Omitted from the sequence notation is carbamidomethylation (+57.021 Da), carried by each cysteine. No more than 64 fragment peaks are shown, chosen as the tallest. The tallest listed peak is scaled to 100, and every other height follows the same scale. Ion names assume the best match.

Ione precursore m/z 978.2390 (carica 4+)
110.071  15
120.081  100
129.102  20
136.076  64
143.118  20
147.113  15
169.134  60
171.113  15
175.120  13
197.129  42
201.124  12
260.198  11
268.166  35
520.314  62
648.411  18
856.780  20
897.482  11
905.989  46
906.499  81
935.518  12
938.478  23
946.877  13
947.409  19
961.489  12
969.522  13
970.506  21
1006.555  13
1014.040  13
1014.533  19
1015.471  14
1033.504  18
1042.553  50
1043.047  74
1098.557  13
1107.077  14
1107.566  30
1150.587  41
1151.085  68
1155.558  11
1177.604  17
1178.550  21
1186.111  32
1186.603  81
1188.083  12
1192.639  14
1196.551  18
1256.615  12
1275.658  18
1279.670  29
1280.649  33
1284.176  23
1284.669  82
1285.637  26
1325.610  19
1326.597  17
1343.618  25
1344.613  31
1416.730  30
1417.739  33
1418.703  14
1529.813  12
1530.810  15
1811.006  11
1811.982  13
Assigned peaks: 147.113 -> y1, 260.198 -> y2, 520.314 -> y4, 648.411 -> y5, 935.518 -> y8, 1006.555 -> y9, 1192.639 -> y10, 1279.670 -> y11, 1416.730 -> y12, 1529.813 -> y13, 1811.006 -> y16, 905.989 -> y16++, 970.506 -> y17++, 1014.040 -> y18++, 1042.553 -> y19++, 1107.077 -> y20++, 1150.587 -> y21++, 1186.111 -> y22++, 1284.176 -> y24++, 171.113 -> b2, 1196.551 -> b12, 1343.618 -> b13, 129.102 -> y1-H2O, 897.482 -> y16-NH3++, 1098.557 -> y20-NH3++, 1177.604 -> y22-NH3++, 1275.658 -> y24-NH3++, 1015.471 -> b11-H2O, 1178.550 -> b12-H2O, 1325.610 -> b13-H2O, 1326.597 -> b13-NH3, 143.118 -> a2, 169.134 -> internal PV-CO, 197.129 -> internal PV, 201.124 -> internal SL, 268.166 -> internal PVA, 110.071 -> Imm-H, 120.081 -> Imm-F, 136.076 -> Imm-Y, 1014.533 -> y18++ isotope, 1043.047 -> y19++ isotope, 1151.085 -> y21++ isotope, 1186.603 -> y22++ isotope, 1344.613 -> b13 isotope, 1417.739 -> y12 isotope, 1530.810 -> y13 isotope
First choice: GLDSSSLQSGTYFPVASEGSEPALLHSWASAEKPYLK, very strong
PTMs: none | Molecular formula: C176H265N43O58 | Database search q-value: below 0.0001 | From protein: Protein FAM83A (FAM83A, Q86UY5) | Protein positions: 94-130 | Species: Homo sapiens | Residues whose order the peaks leave open: G1-L2, D3-Y12, P14-V15, P22-L24, S30-E32, P34-Y35

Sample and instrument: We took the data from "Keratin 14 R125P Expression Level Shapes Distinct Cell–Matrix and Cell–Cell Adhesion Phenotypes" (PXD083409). Sample source (organism): Homo sapiens. Conditions of this sample: material: integrin adhesion complexes from keratinocytes; time: 72 h culture; extract: DTBP-crosslinked integrin adhesion complex isolation, in-gel trypsin digestion. Digestion of the proteins employed trypsin. The data come from Q Exactive HF.